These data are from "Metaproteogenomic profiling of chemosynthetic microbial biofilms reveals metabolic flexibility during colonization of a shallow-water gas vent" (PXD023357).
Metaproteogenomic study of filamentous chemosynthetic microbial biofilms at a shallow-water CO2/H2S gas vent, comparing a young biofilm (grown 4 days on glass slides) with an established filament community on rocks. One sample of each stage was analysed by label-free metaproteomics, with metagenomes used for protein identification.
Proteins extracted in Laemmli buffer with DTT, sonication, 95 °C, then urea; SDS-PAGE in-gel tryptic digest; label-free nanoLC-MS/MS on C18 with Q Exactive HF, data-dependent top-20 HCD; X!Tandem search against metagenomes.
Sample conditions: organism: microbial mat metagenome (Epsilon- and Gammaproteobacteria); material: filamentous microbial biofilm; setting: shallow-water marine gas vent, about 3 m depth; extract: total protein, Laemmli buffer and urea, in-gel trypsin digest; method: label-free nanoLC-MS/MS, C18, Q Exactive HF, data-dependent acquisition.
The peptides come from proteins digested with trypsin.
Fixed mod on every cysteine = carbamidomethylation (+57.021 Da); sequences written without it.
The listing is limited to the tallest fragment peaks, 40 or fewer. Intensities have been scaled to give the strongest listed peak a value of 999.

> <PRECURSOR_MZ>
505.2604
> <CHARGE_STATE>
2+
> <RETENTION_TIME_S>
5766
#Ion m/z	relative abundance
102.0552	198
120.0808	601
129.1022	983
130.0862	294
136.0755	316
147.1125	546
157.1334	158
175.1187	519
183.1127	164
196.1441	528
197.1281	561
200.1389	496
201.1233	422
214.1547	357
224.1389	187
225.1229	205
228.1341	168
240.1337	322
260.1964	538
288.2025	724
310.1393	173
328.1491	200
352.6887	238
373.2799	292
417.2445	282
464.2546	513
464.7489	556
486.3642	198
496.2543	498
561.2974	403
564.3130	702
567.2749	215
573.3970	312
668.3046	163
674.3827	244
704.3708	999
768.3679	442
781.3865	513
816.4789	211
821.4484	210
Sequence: QLGM[Oxidation]FELR (high)
Monoisotopic mass: 1008.5063 Da | Intensity explained: 37% | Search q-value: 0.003 | Measured neutral mass: 1008.506 Da
Peak annotations: 175.1187: y1, 288.2025: y2, 417.2445: y3, 564.3130: y4, 768.3679: y6, 704.3708: y6-CH4SO, 224.1389: b2-H2O, 225.1229: b2-NH3, 214.1547: a2, 496.2543: precursor-H2O(2+), 102.0552: immonium E, 120.0808: immonium F